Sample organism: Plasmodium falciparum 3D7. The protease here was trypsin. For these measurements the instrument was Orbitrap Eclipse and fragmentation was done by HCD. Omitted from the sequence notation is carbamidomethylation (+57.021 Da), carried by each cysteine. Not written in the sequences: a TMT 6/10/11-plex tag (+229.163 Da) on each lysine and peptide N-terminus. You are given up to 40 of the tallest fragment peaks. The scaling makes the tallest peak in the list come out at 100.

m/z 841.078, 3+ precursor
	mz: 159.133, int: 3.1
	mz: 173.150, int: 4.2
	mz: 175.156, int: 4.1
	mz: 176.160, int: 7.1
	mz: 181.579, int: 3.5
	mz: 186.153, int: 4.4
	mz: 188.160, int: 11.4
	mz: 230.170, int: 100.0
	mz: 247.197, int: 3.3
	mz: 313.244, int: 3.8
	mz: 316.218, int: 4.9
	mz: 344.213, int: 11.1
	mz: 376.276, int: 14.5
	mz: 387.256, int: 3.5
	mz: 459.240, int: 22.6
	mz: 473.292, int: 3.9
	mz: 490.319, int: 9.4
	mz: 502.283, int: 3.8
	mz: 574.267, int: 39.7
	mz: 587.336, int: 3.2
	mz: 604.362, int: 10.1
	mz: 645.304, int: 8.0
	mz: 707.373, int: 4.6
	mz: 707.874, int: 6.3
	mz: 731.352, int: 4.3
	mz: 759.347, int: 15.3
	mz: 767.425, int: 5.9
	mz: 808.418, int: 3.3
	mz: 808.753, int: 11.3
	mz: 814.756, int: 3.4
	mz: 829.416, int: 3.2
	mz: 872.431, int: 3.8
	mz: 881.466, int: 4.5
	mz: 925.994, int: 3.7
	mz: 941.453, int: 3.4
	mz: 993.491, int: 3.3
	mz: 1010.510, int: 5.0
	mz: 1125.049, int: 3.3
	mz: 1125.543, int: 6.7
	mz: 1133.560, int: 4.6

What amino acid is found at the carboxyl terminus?
That is lysine (K).

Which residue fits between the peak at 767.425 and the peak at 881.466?
They sit 114.041 apart, and that matches asparagine (N) (residue mass 114.043).

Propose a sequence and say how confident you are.
1. NDDANLS(ph)KDENYNNK [0.99]

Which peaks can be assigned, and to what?
376.276 y1 | 490.319 y2 | 604.362 y3 | 767.425 y4 | 881.466 y5 | 1010.510 y6 | 1125.543 y7 | 344.213 b1 | 459.240 b2 | 574.267 b3 | 645.304 b4 | 759.347 b5 | 872.431 b6 | 473.292 y2-NH3 | 587.336 y3-NH3 | 993.491 y6-NH3 | 941.453 b7-H3PO4 | 707.373 b9-H3PO4^2 | 316.218 a1 | 731.352 a5 | 808.418 parent-H3PO4^3 | 230.170 intact tag | 707.874 b9-H3PO4^2+i